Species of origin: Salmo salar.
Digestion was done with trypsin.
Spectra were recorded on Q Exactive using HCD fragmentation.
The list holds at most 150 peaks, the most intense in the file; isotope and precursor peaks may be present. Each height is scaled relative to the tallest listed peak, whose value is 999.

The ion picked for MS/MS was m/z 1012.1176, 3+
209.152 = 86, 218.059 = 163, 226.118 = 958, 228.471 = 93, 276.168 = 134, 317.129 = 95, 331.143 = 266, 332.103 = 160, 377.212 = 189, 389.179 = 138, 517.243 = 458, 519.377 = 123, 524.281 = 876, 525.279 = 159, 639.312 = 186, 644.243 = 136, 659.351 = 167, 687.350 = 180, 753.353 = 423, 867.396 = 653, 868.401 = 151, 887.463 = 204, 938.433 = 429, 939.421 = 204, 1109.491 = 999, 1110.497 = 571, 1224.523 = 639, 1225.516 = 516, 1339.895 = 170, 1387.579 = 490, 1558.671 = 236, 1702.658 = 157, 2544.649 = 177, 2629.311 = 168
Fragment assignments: 276.168 y(2), 377.212 y(3), 524.281 y(4), 639.312 y(5), 753.353 y(6), 867.396 y(7), 938.433 y(8), 1109.491 y(10), 1224.523 y(11), 1387.579 y(12), 1558.671 y(14), 887.463 b(8), 218.059 C[+57.0215]G internal, 226.118 PQ internal, 317.129 VC[+57.0215]G internal, 331.143 C[+57.0215]GL internal, 332.103 C[+57.0215]GN internal, 389.179 PQY internal, 517.243 PQYQ internal, 687.350 PQYQGL internal, 525.279 y(4) iso1, 868.401 y(7) iso1, 1110.497 y(10) iso1, 1225.516 y(11) iso1
Best candidate: LSPQYQGLVC[+57.0215]GLC[+57.0215]GNYDGNANNDFTTR (probable)
Mods: carbamidomethylation on C10 and carbamidomethylation on C13 | Elemental formula: C127H192N38O45S2 | Matched intensity: 86% | Cleavages seen: 12 of 26 | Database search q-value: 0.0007 | Organism: Salmo salar | Order not shown by the fragments: L1-L8, V9-C13, G14-N15, G18-N19, T26-R27